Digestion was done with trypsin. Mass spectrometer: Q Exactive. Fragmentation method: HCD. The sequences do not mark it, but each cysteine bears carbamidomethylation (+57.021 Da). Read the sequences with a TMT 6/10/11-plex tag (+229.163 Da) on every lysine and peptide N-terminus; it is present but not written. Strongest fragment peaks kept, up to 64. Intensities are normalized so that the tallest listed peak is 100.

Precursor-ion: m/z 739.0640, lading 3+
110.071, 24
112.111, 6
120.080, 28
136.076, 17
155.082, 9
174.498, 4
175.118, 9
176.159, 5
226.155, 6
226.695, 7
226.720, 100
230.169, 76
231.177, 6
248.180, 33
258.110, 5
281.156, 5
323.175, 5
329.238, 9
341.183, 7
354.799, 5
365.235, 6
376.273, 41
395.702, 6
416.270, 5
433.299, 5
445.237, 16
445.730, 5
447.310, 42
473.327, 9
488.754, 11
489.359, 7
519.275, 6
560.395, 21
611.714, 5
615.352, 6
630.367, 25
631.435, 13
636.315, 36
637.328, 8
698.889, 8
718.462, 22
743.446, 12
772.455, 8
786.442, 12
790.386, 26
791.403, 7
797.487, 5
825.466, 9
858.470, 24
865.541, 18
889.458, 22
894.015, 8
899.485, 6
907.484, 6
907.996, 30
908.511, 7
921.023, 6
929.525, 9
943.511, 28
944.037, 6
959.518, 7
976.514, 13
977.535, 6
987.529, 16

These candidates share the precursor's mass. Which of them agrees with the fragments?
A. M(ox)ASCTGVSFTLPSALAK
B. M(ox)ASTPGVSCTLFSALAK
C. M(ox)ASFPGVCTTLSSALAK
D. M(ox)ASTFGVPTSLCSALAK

(B)
b and y ions matched to peaks: 5 for A, 10 for B, 5 for C and 6 for D.

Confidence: 99%
Fragment assignments:
  120.080 imm F
  230.169 tag ion
  231.177 tag ion M+1
  341.183 internal-PGVS
  376.273 y1
  447.310 y2
  560.395 y3
  631.435 y4
  636.315 b4
  637.328 b4 M+1
  718.462 y5
  790.386 b6
  825.466 b7-CH4SO
  865.541 y6
  889.458 b7
  976.514 b8